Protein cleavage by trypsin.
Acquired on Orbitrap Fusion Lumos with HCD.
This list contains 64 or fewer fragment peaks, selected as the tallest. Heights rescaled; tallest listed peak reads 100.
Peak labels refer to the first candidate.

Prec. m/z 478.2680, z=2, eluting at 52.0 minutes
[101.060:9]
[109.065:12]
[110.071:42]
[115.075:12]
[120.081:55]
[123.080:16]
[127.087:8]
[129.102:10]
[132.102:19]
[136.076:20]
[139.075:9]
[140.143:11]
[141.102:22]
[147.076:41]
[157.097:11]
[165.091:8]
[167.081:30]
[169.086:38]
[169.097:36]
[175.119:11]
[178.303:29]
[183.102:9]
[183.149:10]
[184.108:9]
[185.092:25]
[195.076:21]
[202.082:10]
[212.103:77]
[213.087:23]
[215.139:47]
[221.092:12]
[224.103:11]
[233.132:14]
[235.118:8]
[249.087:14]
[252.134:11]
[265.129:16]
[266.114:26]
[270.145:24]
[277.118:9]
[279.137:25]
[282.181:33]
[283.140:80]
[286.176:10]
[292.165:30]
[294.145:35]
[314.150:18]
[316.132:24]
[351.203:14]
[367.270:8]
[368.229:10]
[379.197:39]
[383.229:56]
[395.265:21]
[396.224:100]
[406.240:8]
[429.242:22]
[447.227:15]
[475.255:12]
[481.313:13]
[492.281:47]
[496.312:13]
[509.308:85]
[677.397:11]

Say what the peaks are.
132.102 y1 +L, 279.137 y2 +M(ox), 447.227 y4 +PA, 212.103 b2 +NP, 283.140 b3 +A, 396.224 b4 +L, 509.308 b5 +L, 677.397 b7 +PA, 215.139 y2-CH4SO, 286.176 y3-CH4SO, 383.229 y4-CH4SO, 496.312 y5-CH4SO, 195.076 b2-NH3, 265.129 b3-H2O, 266.114 b3-NH3, 379.197 b4-NH3, 492.281 b5-NH3, 184.108 a2, 368.229 a4, 481.313 a5, 282.181 int PAL, 316.132 int PAM(ox), 395.265 int PALL

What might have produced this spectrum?
NPALLPAM(ox)L
Assignment confidence: confident

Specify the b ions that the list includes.
b2, b3, b4, b5 and b7.

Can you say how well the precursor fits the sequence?
The calculated m/z equals 478.2677; accordingly, the error equals +0.6 ppm.